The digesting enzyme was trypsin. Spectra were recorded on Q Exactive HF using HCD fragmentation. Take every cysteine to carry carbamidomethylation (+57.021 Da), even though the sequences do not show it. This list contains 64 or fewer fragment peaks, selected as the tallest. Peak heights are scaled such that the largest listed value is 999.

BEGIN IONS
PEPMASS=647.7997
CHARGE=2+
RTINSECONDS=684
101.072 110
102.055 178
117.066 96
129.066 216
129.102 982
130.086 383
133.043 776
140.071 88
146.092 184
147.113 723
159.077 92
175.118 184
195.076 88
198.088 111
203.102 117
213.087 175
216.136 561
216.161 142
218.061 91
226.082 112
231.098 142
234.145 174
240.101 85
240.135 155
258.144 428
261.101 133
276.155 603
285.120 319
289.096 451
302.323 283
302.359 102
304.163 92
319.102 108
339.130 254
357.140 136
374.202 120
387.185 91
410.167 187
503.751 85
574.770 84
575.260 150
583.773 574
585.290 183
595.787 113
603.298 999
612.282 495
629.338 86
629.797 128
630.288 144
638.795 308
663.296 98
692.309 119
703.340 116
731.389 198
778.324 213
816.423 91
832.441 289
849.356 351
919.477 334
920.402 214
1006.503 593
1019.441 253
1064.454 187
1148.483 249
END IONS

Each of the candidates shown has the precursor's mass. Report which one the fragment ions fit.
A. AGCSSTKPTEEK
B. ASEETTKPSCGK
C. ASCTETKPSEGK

Final answer: A, AGCSSTKPTEEK. Matched b and y ions: 15 for A, 4 for B and 5 for C.

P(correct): 99%
Peak identities: 101.072 is a2, 102.055 is immonium E, 129.066 is b2, 129.102 is y1-H2O, 130.086 is y1-NH3, 133.043 is immonium C(cam), 147.113 is y1, 203.102 is internal TE-CO, 213.087 is internal TE-H2O, 218.061 is internal GC, 231.098 is internal TE, 258.144 is y2-H2O, 261.101 is a3, 276.155 is y2, 289.096 is b3, 387.185 is y3-H2O, 503.751 is y9^2+, 574.770 is y10-H2O^2+, 575.260 is y10-NH3^2+, 583.773 is y10^2+, 585.290 is y5-H2O, 603.298 is y5, 612.282 is y11^2+, 638.795 is prec-H2O^2+, 692.309 is b7, 731.389 is y6, 832.441 is y7, 919.477 is y8, 1006.503 is y9, 1019.441 is b10, 1148.483 is b11